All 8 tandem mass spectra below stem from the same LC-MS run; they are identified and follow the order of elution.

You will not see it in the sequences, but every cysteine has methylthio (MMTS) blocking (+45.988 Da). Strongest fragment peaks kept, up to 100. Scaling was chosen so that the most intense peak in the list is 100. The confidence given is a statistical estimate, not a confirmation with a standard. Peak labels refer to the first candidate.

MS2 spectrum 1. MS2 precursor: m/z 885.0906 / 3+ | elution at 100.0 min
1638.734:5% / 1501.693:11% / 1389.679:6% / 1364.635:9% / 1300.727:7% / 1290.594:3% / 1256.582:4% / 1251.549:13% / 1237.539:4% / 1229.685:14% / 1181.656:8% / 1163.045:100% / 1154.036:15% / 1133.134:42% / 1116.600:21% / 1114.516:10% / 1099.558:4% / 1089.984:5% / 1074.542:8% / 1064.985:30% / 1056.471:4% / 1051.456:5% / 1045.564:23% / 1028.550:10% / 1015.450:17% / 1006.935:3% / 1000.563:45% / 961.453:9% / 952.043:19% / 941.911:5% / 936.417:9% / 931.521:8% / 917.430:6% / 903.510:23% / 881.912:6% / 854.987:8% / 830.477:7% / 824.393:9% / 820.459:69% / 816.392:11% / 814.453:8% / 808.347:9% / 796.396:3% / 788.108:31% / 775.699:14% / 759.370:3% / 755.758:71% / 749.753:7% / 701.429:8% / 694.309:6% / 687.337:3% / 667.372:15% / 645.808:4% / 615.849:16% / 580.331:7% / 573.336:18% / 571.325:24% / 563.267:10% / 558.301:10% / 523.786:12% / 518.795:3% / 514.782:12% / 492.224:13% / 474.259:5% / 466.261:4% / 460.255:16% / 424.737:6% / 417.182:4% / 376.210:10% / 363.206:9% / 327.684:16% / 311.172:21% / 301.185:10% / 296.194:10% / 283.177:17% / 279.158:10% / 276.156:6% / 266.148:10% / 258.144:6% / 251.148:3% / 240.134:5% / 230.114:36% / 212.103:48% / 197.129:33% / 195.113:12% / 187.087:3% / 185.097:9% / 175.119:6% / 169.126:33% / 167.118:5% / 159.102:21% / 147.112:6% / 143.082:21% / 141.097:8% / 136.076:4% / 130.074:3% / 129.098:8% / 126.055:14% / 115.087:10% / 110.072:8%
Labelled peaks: 147.11 is y1+ | 276.16 is y2+ | 492.22 is y4+ | 563.27 is y5+ | 694.31 is y6+ | 808.35 is y7+ | 936.42 is y8+ | 1251.55 is y11+ | 1364.64 is y12+ | 1501.69 is y13+ | 941.91 is y16++ | 1015.45 is y17++ | 1064.99 is y18++ | 1114.52 is y19++ | 1163.05 is y20++ | 143.08 is b2+ | 230.11 is b3+ | 258.14 is y2-H2O+ | 1006.94 is y17-NH3++ | 1056.47 is y18-NH3++ | 1154.04 is y20-H2O++ | 212.10 is b3-H2O+ | 311.17 is b4-H2O+ | 115.09 is a2+ | 687.34 is internal-PVVFDE | 110.07 is Imm-H
Putative peptide: AASVPVVFDEHHLSEVQNMASEEK (confidence 0.99)
Chemical formula: C114H177N31O40S
Calculated mass: 2652.2490 Da
Precursor mass error: +0.4 ppm
Explained intensity: 31%
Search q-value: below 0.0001

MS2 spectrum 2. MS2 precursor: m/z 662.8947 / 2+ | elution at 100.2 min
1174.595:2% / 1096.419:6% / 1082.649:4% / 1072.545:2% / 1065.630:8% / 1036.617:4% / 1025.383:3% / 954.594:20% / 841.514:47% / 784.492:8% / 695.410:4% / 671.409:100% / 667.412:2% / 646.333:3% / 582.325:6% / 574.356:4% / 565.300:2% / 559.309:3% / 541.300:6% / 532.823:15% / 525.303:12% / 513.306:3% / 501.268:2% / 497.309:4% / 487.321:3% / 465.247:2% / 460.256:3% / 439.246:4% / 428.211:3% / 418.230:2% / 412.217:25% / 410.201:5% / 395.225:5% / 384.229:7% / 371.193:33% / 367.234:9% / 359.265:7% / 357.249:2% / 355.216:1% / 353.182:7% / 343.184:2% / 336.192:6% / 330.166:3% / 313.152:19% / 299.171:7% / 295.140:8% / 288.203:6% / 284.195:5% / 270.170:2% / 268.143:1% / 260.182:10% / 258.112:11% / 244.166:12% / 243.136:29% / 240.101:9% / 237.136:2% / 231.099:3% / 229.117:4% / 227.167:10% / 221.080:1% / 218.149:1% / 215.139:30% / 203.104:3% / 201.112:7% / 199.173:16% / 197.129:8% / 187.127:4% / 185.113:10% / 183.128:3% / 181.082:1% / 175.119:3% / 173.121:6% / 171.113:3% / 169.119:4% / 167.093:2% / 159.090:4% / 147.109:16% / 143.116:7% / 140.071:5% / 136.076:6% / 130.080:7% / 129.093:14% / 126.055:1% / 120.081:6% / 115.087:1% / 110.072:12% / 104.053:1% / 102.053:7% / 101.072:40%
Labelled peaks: 359.27 is y3+ | 487.32 is y4+ | 574.36 is y5+ | 671.41 is y6+ | 784.49 is y7+ | 841.51 is y8+ | 954.59 is y9+ | 1082.65 is y10+ | 243.14 is b2+ | 371.19 is b3+ | 541.30 is b5+ | 1065.63 is y10-NH3+ | 532.82 is y10-H2O++ | 353.18 is b3-H2O+ | 215.14 is a2+ | 513.31 is a5+ | 143.12 is internal-LG-CO | 171.11 is internal-LG | 284.20 is internal-LGI | 295.14 is internal-PSQ-H2O | 299.17 is internal-QLG | 313.15 is internal-PSQ | 412.22 is internal-PSQV | 428.21 is internal-EQLG | 525.30 is internal-PSQVL | 101.07 is Imm-Q
Putative peptide: LEQLGIPSQVLK (confidence 0.99)
Chemical formula: C60H105N15O18
Calculated mass: 1323.7762 Da
Precursor mass error: -1.0 ppm
Explained intensity: 59%
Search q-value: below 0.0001

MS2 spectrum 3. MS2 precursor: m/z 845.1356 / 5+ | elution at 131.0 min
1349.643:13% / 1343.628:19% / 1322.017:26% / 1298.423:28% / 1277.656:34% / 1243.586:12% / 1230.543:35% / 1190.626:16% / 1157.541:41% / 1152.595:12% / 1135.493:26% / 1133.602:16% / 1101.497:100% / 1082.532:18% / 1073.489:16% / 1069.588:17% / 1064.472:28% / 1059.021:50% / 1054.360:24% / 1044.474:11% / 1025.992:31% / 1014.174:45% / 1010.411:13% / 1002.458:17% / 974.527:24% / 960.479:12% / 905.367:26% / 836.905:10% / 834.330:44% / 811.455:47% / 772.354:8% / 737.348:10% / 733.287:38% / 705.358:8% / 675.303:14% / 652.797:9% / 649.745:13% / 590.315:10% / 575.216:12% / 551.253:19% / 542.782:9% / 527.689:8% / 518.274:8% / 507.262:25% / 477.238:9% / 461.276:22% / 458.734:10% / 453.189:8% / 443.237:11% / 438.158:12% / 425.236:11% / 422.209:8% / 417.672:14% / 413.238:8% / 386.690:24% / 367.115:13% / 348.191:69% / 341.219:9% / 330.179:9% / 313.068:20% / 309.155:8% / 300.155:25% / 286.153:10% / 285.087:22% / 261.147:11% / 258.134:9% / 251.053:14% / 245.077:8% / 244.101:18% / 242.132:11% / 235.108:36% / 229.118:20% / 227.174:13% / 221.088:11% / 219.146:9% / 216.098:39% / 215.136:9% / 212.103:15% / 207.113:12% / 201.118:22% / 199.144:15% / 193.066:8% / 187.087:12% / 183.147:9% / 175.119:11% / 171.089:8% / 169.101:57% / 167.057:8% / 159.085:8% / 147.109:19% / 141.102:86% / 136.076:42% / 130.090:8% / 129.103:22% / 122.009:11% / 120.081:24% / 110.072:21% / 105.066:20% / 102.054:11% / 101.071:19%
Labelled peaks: 175.12 is y1+ | 438.16 is y3+ | 575.22 is y4+ | 733.29 is y6+ | 834.33 is y7+ | 417.67 is y7++ | 905.37 is y8+ | 453.19 is y8++ | 1054.36 is y9+ | 527.69 is y9++ | 1298.42 is y11+ | 477.24 is b5+ | 422.21 is b8++ | 542.78 is b10++ | 652.80 is b12++ | 141.10 is a2+ | 309.16 is internal-PPN | 101.07 is Imm-Q | 102.05 is Imm-E | 110.07 is Imm-H | 136.08 is Imm-Y
Putative peptide: APPNPTHQIQCAAGYEQSEHNVCQDIDECATGTHNCR (confidence 0.90)
Chemical formula: C167H257N53O60S8
Calculated mass: 4220.6454 Da
Precursor mass error: -0.9 ppm
Explained intensity: 22%
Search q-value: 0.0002

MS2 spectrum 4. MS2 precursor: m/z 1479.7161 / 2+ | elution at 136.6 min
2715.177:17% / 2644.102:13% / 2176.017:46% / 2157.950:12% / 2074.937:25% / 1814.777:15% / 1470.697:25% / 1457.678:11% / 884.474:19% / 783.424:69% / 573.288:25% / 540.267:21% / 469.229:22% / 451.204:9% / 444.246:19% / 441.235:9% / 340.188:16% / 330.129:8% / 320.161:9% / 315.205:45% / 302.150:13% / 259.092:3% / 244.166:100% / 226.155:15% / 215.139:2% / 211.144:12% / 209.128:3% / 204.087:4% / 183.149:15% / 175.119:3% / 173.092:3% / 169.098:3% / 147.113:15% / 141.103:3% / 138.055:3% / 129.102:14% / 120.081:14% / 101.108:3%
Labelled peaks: 147.11 is y1+ | 244.17 is y2+ | 315.21 is y3+ | 444.25 is y4+ | 573.29 is y5+ | 783.42 is y7+ | 884.47 is y8+ | 173.09 is b2+ | 320.16 is b3+ | 451.20 is b4+ | 2176.02 is b19+ | 129.10 is y1-H2O+ | 226.16 is y2-H2O+ | 302.15 is b3-H2O+ | 141.10 is internal-AP-CO | 169.10 is internal-AP | 183.15 is internal-PI-CO | 211.14 is internal-PI | 215.14 is internal-LT | 259.09 is internal-EE | 330.13 is internal-EEA | 340.19 is internal-PIE | 441.24 is internal-TPIE | 469.23 is internal-PIEE | 540.27 is internal-PIEEA | 101.11 is Imm-K | 120.08 is Imm-F
Putative peptide: ATFMVGSYGPRPEEYEFLTPIEEAPK (confidence 0.90)
Chemical formula: C136H200N30O42S
Calculated mass: 2957.4157 Da
Precursor mass error: +0.7 ppm
Explained intensity: 80%
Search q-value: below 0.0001

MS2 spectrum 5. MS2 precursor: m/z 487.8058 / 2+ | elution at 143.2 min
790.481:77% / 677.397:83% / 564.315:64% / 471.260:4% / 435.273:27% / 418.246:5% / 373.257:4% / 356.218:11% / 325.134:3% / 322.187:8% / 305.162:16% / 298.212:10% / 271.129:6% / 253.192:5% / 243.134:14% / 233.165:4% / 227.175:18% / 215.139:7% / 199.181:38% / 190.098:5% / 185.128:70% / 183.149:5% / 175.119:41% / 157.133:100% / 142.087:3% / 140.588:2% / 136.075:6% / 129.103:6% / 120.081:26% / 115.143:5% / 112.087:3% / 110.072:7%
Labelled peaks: 175.12 is y1+ | 322.19 is y2+ | 435.27 is y3+ | 564.32 is y4+ | 677.40 is y5+ | 790.48 is y6+ | 185.13 is b2+ | 298.21 is b3+ | 305.16 is y2-NH3+ | 418.25 is y3-NH3+ | 157.13 is a2+ | 199.18 is internal-LL-CO | 215.14 is internal-LE-CO | 227.18 is internal-LL | 243.13 is internal-LE | 356.22 is internal-LLE | 112.09 is Imm-R-NH3 | 120.08 is Imm-F
Putative peptide: ALLLEIFR (confidence 0.99)
Chemical formula: C47H79N11O11
Calculated mass: 973.5961 Da
Precursor mass error: +1.0 ppm
Explained intensity: 91%
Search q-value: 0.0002

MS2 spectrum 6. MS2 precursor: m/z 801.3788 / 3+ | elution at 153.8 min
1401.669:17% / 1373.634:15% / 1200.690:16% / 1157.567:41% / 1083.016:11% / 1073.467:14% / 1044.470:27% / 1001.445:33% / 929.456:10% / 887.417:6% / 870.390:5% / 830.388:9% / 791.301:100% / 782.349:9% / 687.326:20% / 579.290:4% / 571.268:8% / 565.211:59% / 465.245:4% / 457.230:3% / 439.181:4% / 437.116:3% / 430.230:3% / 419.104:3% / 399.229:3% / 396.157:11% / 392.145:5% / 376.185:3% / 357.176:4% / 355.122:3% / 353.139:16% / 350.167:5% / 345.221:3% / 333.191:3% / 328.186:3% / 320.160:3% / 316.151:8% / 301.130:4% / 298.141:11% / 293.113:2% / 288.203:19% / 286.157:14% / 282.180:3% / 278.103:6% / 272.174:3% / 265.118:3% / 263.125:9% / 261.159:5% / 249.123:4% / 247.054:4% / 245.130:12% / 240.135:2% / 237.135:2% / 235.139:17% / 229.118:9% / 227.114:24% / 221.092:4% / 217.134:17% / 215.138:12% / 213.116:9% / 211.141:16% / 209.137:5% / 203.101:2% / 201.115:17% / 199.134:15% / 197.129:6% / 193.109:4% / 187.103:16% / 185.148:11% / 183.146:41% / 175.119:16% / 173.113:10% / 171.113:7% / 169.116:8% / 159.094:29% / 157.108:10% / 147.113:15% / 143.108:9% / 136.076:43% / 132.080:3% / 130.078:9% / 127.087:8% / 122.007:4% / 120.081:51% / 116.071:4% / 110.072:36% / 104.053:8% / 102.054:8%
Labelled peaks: 147.11 is y1+ | 565.21 is y5+ | 791.30 is y7+ | 396.16 is y7++ | 1001.45 is y9+ | 320.16 is b3+ | 830.39 is b7+ | 929.46 is b8+ | 1157.57 is b10+ | 579.29 is b10++ | 245.13 is b2-H2O+ | 221.09 is internal-YG | 229.12 is internal-DI | 237.14 is internal-HV | 328.19 is internal-VDI | 419.10 is internal-PDGC | 439.18 is internal-PEPD | 465.25 is internal-LHVD | 102.05 is Imm-E | 104.05 is Imm-M | 110.07 is Imm-H | 120.08 is Imm-F | 136.08 is Imm-Y
Putative peptide: VYGEMLHVDIPFPIPEPDGCK (confidence 0.90)
Chemical formula: C109H164N24O31S3
Calculated mass: 2401.1156 Da
Precursor mass error: -0.4 ppm
Explained intensity: 43%
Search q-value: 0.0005

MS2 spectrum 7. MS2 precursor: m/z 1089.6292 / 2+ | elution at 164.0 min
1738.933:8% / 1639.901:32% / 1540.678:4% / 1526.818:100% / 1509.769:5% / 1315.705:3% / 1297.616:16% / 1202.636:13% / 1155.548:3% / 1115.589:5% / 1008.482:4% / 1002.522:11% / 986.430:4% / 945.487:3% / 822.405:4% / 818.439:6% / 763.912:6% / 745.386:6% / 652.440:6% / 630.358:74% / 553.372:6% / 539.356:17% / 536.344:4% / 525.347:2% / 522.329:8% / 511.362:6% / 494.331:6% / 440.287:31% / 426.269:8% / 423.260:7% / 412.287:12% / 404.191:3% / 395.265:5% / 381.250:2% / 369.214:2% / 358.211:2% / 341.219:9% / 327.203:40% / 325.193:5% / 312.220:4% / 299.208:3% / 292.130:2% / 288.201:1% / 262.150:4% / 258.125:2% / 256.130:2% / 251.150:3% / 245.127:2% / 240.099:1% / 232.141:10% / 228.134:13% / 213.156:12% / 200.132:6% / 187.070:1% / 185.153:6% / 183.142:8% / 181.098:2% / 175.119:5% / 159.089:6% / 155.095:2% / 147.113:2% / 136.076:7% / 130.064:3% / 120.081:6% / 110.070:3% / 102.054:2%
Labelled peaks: 175.12 is y1+ | 262.15 is y2+ | 630.36 is y6+ | 745.39 is y7+ | 1002.52 is y10+ | 1202.64 is y12+ | 1526.82 is y15+ | 763.91 is y15++ | 1639.90 is y16+ | 327.20 is b3+ | 440.29 is b4+ | 539.36 is b5+ | 652.44 is b6+ | 245.13 is y2-NH3+ | 358.21 is y3-NH3+ | 423.26 is b4-NH3+ | 522.33 is b5-NH3+ | 299.21 is a3+ | 511.36 is a5+ | 228.13 is internal-LN | 256.13 is internal-PSA | 341.22 is internal-LNL | 369.21 is internal-PSAI
Putative peptide: VLNLVLPNLSLGSIDPSAISR (confidence 0.99)
Chemical formula: C97H168N26O30
Calculated mass: 2177.2420 Da
Precursor mass error: +0.9 ppm
Explained intensity: 66%
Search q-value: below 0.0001

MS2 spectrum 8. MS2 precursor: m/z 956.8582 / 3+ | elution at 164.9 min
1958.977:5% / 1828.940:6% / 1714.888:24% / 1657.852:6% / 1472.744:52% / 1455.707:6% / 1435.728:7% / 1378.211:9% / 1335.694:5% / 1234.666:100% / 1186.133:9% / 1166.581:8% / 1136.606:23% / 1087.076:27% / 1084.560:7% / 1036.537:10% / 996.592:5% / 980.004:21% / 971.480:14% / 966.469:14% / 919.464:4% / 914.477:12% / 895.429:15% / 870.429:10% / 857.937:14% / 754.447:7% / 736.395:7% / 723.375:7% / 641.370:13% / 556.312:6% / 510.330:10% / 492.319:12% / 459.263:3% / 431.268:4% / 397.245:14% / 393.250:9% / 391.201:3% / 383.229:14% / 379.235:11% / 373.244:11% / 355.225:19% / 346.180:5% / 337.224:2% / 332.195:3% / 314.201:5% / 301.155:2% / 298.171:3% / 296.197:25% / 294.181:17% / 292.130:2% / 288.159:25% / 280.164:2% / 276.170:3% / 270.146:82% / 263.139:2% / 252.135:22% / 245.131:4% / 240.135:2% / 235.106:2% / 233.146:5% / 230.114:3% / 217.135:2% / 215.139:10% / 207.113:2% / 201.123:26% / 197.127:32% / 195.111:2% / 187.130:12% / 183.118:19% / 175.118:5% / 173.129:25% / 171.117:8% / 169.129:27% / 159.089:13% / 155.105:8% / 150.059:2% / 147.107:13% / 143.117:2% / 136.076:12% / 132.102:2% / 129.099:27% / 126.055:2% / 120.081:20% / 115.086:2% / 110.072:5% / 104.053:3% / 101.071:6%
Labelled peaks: 294.18 is y2+ | 393.25 is y3+ | 197.13 is y3++ | 556.31 is y4+ | 870.43 is y7+ | 971.48 is y8+ | 1084.56 is y9+ | 1472.74 is y12+ | 1657.85 is y14+ | 1714.89 is y15+ | 857.94 is y15++ | 914.48 is y16++ | 1958.98 is y17+ | 980.00 is y17++ | 1036.54 is y18++ | 1087.08 is y19++ | 1136.61 is y20++ | 1186.13 is y21++ | 1234.67 is y22++ | 201.12 is b2+ | 288.16 is b3+ | 276.17 is y2-H2O+ | 1455.71 is y12-NH3+ | 270.15 is b3-H2O+ | 383.23 is b4-H2O+ | 173.13 is a2+ | 215.14 is internal-TL | 217.14 is internal-LM-CO | 245.13 is internal-LM | 263.14 is internal-YV | 292.13 is internal-YQ | 296.20 is internal-PVV | 346.18 is internal-TLM | 397.25 is internal-SLPV | 459.26 is internal-TLML | 510.33 is internal-PVVTL | 641.37 is internal-PVVTLM | 101.07 is Imm-Q | 104.05 is Imm-M | 120.08 is Imm-F | 136.08 is Imm-Y
Putative peptide: ISSLPVVTLMLGGKPYQLTGEQYVFK (confidence 0.99)
Chemical formula: C134H214N30O37S
Calculated mass: 2867.5507 Da
Precursor mass error: +0.7 ppm
Explained intensity: 67%
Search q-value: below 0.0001

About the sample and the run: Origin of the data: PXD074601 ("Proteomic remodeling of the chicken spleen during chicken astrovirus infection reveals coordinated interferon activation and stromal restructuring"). Taxon: Gallus gallus. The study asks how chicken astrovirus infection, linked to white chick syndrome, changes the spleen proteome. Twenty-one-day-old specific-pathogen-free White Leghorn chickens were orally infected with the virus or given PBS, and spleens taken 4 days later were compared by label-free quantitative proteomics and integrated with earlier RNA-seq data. Spleen homogenized in SDS buffer, FASP digestion with trypsin/LysC after TCEP reduction and MMTS alkylation; nanoAcquity UPLC RP-18 160 min gradient, Q Exactive, data-dependent top-12 MS/MS, label-free quantification. The sample: strain: specific-pathogen-free White Leghorn; material: spleen; time: 4 days post-infection. The digesting enzyme was trypsin. Instrument used: Q Exactive.